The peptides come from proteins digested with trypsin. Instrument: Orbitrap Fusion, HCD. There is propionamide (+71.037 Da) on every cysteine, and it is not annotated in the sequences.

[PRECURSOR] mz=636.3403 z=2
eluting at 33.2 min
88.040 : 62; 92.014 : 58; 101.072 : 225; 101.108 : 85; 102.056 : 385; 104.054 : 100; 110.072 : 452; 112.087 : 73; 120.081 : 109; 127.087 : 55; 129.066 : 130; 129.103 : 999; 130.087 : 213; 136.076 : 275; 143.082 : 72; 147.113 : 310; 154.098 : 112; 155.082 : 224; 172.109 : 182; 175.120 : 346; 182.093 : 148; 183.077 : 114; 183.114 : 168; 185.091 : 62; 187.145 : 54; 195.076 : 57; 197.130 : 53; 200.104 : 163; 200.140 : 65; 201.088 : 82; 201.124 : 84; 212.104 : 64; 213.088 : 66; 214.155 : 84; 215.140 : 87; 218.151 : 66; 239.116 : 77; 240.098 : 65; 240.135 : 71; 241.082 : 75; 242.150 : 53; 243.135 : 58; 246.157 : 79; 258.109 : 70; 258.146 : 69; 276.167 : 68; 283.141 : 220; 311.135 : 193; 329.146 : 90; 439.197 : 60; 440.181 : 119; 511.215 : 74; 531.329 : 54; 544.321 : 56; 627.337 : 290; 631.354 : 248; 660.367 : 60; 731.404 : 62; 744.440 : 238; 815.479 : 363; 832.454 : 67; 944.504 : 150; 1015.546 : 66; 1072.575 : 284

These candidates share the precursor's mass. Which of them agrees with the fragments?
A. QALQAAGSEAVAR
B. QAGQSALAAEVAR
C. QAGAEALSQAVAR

C
Per candidate, the matched b and y ions number 4 for A, 5 for B and 9 for C.

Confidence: 99%
Peaks accounted for: 101.072 -> a1 | 102.056 -> imm(E) | 112.087 -> imm(R-17) | 172.109 -> a2 | 175.120 -> y1 | 182.093 -> b2-18 | 183.077 -> b2-17 | 200.104 -> b2 | 239.116 -> b3-18 | 240.098 -> b3-17 | 242.150 -> internal AVA | 246.157 -> y2 | 258.109 -> internal GAE | 311.135 -> b4-17 | 329.146 -> internal AGAE | 439.197 -> b5-18 | 440.181 -> b5-17 | 511.215 -> b6-17 | 544.321 -> y5 | 627.337 -> precursor-18(2+) | 631.354 -> y6 | 744.440 -> y7 | 815.479 -> y8 | 1015.546 -> y10 | 1072.575 -> y11